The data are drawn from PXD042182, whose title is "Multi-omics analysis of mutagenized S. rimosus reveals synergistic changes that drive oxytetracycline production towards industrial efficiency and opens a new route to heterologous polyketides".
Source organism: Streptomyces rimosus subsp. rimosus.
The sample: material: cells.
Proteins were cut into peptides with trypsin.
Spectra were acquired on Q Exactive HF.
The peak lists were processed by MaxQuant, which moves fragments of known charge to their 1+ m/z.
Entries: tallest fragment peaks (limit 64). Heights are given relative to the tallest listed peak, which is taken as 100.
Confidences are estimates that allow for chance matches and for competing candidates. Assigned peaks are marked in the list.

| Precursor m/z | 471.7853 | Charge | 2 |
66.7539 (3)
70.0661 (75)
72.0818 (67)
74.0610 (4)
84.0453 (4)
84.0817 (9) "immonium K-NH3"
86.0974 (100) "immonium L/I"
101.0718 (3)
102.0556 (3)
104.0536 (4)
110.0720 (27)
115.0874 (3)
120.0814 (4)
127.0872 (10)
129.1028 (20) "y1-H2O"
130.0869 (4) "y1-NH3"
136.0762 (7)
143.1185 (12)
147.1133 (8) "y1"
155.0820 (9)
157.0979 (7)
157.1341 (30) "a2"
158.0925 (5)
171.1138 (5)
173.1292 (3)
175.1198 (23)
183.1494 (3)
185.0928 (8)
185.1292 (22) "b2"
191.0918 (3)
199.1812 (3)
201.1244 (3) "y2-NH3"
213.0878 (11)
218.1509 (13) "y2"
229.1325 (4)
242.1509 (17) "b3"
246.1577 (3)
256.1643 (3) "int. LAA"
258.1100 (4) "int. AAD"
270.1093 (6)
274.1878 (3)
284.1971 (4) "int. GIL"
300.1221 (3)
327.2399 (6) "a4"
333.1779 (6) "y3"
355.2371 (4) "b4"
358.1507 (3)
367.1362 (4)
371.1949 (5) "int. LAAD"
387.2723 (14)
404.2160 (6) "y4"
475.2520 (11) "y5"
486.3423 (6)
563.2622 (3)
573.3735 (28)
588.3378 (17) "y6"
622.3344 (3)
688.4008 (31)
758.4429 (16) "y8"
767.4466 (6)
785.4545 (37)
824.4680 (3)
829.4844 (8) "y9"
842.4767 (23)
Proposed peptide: LAGILAADAK [near certain]
Chemical formula: C42H75N11O13 | Monoisotopic mass: 941.5546 Da | Mass error: +1.6 ppm | Share of listed intensity explained: 40% | Cleavages seen: 9 of 9 | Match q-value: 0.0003 | Source protein: (2E,6E)-farnesyl diphosphate synthase (SRIMR7_05800, A0ABY3YV57) | Taxon: Streptomyces rimosus | Observed mass: 941.556 Da